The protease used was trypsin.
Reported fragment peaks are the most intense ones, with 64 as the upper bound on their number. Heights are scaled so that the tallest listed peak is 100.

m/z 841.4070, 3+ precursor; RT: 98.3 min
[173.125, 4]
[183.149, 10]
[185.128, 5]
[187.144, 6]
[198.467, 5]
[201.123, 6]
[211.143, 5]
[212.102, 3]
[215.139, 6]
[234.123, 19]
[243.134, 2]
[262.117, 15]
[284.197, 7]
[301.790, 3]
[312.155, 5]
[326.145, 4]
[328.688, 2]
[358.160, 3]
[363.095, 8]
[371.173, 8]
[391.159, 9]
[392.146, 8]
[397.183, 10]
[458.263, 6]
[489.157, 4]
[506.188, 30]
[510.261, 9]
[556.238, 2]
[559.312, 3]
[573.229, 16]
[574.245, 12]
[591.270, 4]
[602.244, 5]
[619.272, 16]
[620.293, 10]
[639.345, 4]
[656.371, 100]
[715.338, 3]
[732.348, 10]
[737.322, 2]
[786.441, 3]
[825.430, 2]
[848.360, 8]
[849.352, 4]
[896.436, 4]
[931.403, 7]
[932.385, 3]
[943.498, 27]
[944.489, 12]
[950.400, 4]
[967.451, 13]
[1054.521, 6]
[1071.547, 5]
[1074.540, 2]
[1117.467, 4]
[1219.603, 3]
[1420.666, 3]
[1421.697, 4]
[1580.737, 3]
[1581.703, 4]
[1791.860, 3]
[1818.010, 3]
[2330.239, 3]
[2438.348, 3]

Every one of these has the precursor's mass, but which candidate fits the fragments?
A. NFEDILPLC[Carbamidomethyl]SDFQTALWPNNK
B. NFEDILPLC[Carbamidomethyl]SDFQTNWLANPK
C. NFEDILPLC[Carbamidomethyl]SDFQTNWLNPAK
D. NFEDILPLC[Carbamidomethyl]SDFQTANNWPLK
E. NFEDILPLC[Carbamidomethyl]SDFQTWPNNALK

E fits best.

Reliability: confident
Assigned peaks: int. LP-CO at 183.149 | int. AL at 185.128 | int. LP at 211.143 | int. PN at 212.102 | a2 at 234.123 | b2 at 262.117 | int. PNN at 326.145 | y6++ at 328.688 | int. EDI at 358.160 | int. C[Carbamidomethyl]SD at 363.095 | int. PLC[Carbamidomethyl] at 371.173 | b3 at 391.159 | int. FED at 392.146 | int. PNNA at 397.183 | b4-NH3 at 489.157 | b4 at 506.188 | int. PNNAL at 510.261 | y5 at 559.312 | int. PLC[Carbamidomethyl]SD at 573.229 | a5 at 591.270 | b5-NH3 at 602.244 | b5 at 619.272 | y6-NH3 at 639.345 | y6 at 656.371 | b6-NH3 at 715.338 | b6 at 732.348 | y7-NH3 at 825.430 | y8 at 943.498 | y9-NH3 at 1054.521 | y9 at 1071.547 | y12 at 1420.666 | y13 at 1580.737